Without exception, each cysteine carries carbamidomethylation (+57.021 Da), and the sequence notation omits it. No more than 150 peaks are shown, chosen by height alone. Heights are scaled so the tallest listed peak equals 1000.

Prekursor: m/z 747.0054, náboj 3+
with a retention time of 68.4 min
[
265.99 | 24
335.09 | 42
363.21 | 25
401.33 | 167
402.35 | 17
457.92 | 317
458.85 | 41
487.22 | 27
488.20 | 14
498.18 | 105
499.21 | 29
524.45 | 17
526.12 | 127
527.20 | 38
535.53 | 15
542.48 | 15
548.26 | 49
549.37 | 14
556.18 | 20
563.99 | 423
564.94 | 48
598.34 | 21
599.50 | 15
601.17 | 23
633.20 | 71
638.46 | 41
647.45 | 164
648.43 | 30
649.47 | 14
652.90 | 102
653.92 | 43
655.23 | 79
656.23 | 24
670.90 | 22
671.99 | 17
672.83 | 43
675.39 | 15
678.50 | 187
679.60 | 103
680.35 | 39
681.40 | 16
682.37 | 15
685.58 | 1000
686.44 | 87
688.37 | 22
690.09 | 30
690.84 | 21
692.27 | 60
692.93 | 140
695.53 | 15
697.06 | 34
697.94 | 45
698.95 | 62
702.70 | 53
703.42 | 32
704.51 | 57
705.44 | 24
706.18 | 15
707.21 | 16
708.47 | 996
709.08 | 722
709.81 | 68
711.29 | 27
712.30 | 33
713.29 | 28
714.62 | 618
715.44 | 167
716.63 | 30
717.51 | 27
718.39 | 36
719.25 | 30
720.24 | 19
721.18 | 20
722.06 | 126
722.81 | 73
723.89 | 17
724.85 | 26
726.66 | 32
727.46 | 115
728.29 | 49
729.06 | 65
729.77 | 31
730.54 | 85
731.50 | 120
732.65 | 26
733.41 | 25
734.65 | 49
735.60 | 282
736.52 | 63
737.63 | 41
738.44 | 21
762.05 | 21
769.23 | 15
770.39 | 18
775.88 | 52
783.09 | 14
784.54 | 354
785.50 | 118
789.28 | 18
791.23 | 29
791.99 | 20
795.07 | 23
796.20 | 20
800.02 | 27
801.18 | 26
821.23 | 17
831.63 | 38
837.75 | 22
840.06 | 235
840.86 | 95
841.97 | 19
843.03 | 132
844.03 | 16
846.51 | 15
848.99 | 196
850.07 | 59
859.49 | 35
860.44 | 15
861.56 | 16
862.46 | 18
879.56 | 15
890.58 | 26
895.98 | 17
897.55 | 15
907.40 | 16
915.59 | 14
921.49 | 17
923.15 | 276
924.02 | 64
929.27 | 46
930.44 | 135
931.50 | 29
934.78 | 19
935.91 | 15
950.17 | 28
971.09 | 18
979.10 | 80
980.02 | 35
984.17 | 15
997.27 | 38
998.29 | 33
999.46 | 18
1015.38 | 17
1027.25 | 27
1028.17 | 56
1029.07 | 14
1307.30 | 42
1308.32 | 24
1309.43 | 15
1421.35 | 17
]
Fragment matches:
| m/z | ion |
|---|---|
| 730.54 | y7 |
| 401.33 | y8 2+ +A |
| 930.44 | y9 +E |
| 692.93 | y18 3+ |
| 598.34 | b4 |
| 727.46 | b5 +E |
| 784.54 | b6 +G |
| 670.90 | b11-H3PO4 2+ |
| 714.62 | prec-H3PO4 3+ |
| 728.29 | b5 13C |
| 785.50 | b6 13C |
Ranking:
- YRT[Phospho]PEGFYSKEAAVGPACR, probability 0.55
- YRTPEGFYS[Phospho]KEAAVGPACR, probability 0.25
- YRTPEGFY[Phospho]SKEAAVGPACR, probability 0.05
The peaks do not settle the modification site.
Protein match: M.musculus H19 mRNA (H19, Q61638) | Organism: Mus musculus | Neutral mass: 2237.994 Da

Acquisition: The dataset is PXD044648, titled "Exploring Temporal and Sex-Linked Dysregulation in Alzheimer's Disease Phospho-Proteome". Species of origin: Mus musculus. Sample conditions: material: hippocampus; time: 9 months of age; extract: TiO2-enriched phosphopeptides. Protein digestion was performed with trypsin. Spectra from LTQ Orbitrap Elite, fragmentation method CID. The fragment scans are low resolution (about ±0.5 m/z).